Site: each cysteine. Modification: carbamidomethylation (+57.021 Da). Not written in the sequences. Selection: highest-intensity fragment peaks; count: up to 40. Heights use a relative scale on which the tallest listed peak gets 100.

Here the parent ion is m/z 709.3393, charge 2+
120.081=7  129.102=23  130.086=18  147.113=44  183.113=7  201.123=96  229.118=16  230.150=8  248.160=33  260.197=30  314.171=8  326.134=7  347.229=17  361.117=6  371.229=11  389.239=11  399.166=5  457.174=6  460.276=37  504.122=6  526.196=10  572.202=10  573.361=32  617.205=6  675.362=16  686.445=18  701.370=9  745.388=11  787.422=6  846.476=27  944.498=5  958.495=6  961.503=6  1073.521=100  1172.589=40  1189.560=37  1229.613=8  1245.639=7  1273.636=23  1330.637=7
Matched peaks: 201.123 -> a2, 147.113 -> y1, 1189.560 -> y10, 460.276 -> y4, 573.361 -> y5, 260.197 -> y2, 846.476 -> y7, 129.102 -> y1-H2O, 686.445 -> y6, 130.086 -> y1-NH3, 229.118 -> b2, 371.229 -> y3-H2O, 389.239 -> y3, 572.202 -> b5, 314.171 -> int(IAE), 326.134 -> b3, 961.503 -> y8, 504.122 -> int(N(-17.03)MDC), 457.174 -> b4
Putative IDs: {"DLN(-17.03)MDCIIAEIK": 0.75, "something unlisted": 0.25}

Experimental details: The sample analysed here came from Homo sapiens. Fifty glomerular sections laser-microdissected from FFPE biopsies; formalin cross-link reversal, short SDS-PAGE, in-gel trypsin digestion; nanoLC C18 50 cm, 55 min gradient, Orbitrap Fusion Lumos positive DDA HCD; Mascot search, label-free XIC quantification. Protein digestion was performed with trypsin. The mass spectrometer was Orbitrap Fusion Lumos.